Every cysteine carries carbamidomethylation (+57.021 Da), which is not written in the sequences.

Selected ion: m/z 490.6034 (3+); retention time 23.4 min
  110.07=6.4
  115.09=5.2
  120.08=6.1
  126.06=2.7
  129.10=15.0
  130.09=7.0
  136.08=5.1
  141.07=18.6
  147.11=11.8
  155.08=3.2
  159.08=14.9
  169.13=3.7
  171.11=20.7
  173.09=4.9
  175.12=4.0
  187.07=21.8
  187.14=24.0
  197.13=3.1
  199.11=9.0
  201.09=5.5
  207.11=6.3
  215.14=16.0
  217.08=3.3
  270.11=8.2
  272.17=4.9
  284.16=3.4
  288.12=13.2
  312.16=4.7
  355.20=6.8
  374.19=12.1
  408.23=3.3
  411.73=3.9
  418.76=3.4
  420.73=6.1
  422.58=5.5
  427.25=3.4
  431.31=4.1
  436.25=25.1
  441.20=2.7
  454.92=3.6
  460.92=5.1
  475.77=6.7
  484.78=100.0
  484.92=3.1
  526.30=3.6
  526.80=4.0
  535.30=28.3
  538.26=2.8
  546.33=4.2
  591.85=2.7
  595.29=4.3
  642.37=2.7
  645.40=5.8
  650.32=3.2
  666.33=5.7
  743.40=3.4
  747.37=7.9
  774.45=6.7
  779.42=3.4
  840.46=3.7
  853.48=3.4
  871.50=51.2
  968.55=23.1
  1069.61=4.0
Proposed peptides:
1) ADTLTPPEVDRKK, 0.99
Intensity explained: 73%
Backbone bonds with an ion: 10 of 12
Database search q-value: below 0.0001
Source protein: Septin-4 (Septin4, P28661)
Residues the ladder does not order: A1-D2, R11-K12
Fragment ions: 129.10: y1-H2O; 130.09: y1-NH3; 147.11: y1; 159.08: a2; 171.11: int(TP-CO); 187.07: b2; 187.14: int(TL-CO); 197.13: int(TL-H2O); 199.11: int(TP); 215.14: int(TL); 217.08: int(DT); 270.11: b3-H2O; 288.12: b3; 427.25: y7-H2O++; 431.31: y3; 436.25: y7++; 441.20: int(PEVD); 475.77: y8-H2O++; 484.78: y8++; 484.92: p-NH3+++; 526.30: y9-H2O++; 526.80: y9-H2O++ isotope; 535.30: y9++; 546.33: y4; 591.85: y10++; 642.37: y11++; 645.40: y5; 774.45: y6; 853.48: y7-H2O; 871.50: y7; 968.55: y8; 1069.61: y9

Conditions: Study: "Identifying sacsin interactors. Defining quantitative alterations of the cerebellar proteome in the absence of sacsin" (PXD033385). The study's record names Homo sapiens and Mus musculus. Recorded for this sample: strain: C57BL/6; material: cerebellum; genotype: Sacs knockout; extract: whole tissue lysate (8 M urea); method: Orbitrap Exploris 480. The sample was digested using trypsin. Peptides were fragmented with HCD.